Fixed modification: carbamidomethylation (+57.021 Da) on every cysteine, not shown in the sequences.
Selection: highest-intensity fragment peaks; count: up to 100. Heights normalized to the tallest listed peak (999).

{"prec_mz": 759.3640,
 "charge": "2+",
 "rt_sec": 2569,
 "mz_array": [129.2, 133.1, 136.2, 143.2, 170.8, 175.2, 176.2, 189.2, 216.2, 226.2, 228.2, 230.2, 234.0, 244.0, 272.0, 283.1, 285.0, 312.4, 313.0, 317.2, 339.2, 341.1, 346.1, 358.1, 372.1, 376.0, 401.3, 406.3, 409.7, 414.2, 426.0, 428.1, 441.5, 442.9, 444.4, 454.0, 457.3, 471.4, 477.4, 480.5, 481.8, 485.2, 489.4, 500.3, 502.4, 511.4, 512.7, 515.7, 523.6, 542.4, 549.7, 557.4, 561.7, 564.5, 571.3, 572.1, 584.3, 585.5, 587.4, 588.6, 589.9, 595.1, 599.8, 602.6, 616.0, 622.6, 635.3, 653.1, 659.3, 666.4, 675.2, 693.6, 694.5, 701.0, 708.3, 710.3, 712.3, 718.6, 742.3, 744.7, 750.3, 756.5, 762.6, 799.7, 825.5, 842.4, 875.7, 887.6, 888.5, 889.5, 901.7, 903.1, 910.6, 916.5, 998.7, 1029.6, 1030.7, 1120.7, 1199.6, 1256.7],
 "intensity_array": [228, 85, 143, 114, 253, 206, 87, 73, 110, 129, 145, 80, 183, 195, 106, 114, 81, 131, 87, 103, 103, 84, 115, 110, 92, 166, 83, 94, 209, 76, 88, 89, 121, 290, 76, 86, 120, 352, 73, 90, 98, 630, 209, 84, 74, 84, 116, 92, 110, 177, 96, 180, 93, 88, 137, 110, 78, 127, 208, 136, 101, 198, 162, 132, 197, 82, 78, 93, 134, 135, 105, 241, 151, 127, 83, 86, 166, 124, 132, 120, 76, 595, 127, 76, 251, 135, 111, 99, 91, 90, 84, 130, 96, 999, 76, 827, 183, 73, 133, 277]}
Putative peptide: CTGGLICPAQGVER
P(correct): 0.99
Modified residues: only the fixed ones
Elemental formula: C61H104N20O21S2
Error: +0.5 ppm
Bond coverage: 7 of 13
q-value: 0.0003
Protein match: DNA ligase (ligA, A9VWA4)
Residues: 458-471
Taxon: Methylorubrum extorquens
Order not fixed by the main ion series: C1-T2, G4-L5, A9-E13
Assignments:
133.1  a1
175.2  y1
358.1  b4-H2O
471.4  b5-H2O
489.4  b5
571.3  y5-NH3
584.3  b6-H2O
659.3  y6
750.3  prec-H2O²⁺
756.5  y7
916.5  y8
1029.6  y9
1030.7  y9+i
1199.6  y11
1256.7  y12

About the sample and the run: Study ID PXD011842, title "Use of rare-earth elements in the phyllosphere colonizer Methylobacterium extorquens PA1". Source species: Methylorubrum extorquens PA1. Conditions of this sample: strain: PA1; material: bacterial cells. The enzyme used for digestion was trypsin. The mass spectrometer used was Orbitrap Fusion, with HCD as the fragmentation method. Fragments were measured at unit resolution, so match them within 0.5 m/z.